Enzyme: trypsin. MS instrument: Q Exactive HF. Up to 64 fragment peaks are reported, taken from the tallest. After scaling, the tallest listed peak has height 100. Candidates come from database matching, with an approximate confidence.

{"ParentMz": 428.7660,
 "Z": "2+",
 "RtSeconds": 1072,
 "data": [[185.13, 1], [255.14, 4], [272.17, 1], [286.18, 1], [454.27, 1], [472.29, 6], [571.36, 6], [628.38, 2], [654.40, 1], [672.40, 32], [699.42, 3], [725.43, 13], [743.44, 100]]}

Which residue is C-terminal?
Residue: arginine (R).

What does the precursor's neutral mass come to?
855.517 Da, from (m/z − 1.00728) × 2.

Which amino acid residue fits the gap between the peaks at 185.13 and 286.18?
The difference is 101.05, which corresponds to threonine (T), residue mass 101.05.

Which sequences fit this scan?
IATVSIPR
Confidence: 99%

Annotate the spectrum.
185.13: b(2); 255.14: y(2)-17; 272.17: y(2); 286.18: b(3); 454.27: b(5)-18; 472.29: y(4); 571.36: y(5); 672.40: y(6); 725.43: y(7)-18; 743.44: y(7)

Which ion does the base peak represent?
The peak at m/z 743.44 is assigned to y(7), which represents the last 7 residues (ATVSIPR), charge 1+.

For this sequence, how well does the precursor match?
Using the theoretical m/z of 428.7662, one obtains an error of -0.4 ppm.